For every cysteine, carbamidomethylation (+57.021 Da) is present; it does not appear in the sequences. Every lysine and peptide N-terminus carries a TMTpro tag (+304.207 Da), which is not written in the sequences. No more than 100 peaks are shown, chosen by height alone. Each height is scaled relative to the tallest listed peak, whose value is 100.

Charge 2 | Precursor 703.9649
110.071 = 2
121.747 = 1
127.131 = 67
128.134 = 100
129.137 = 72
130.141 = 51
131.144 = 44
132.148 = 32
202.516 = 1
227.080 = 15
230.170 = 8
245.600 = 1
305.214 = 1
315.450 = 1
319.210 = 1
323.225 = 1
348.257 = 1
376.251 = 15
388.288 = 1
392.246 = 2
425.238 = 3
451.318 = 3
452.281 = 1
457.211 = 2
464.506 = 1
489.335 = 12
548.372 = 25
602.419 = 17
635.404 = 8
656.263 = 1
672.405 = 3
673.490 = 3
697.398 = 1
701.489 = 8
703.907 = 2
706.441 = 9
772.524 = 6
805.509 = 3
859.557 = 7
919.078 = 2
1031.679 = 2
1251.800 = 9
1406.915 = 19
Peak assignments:
451.318  y1 +K
548.372  y2 +P
635.404  y3 +S
706.441  y4 +A
805.509  y5 +V
1031.679  y7 +LL
376.251  b1 +A
489.335  b2 +L
602.419  b3 +L
701.489  b4 +V
772.524  b5 +A
859.557  b6 +S
348.257  a1
673.490  a4
1406.915  parent
305.214  intact tag
127.131  reporter ion
128.134  reporter ion
129.137  reporter ion
130.141  reporter ion
131.144  reporter ion
132.148  reporter ion
Candidate: ALLVASPK (confidence 99%)
Modified residues: only the fixed ones; Theoretical neutral mass: 1405.9154 Da; Bonds covered: 7 of 7; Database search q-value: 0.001; Observed mass: 1405.915 Da

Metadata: Digestion enzyme: trypsin. Acquisition instrument: Orbitrap Exploris 480. Note that fragments of known charge are reported as if singly charged.